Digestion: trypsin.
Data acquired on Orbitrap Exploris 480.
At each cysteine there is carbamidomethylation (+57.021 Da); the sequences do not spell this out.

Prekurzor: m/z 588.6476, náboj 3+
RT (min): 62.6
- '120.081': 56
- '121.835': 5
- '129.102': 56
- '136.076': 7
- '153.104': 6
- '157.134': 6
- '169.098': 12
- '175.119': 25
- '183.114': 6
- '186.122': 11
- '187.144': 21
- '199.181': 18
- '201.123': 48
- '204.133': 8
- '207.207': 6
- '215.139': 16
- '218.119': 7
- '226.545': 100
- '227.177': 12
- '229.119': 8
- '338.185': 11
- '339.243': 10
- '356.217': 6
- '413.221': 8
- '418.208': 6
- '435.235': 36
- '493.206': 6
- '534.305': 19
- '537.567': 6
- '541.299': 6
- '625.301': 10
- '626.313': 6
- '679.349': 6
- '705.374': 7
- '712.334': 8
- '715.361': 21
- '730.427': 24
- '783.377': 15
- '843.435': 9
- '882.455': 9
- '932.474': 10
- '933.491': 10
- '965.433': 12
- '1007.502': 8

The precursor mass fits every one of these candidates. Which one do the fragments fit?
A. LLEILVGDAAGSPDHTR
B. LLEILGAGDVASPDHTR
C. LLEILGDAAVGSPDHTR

B, peptide LLEILGAGDVASPDHTR. The b and y ions that match come to 6 for A, 8 for B and 6 for C.

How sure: 99%
Peak assignments:
y(1)	175.119
a(2)	199.181
y(7)	783.377
b(2)	227.177
y(5)	625.301
y(8)	882.455
y(3)	413.221
y(6)	712.334
b(3)	356.217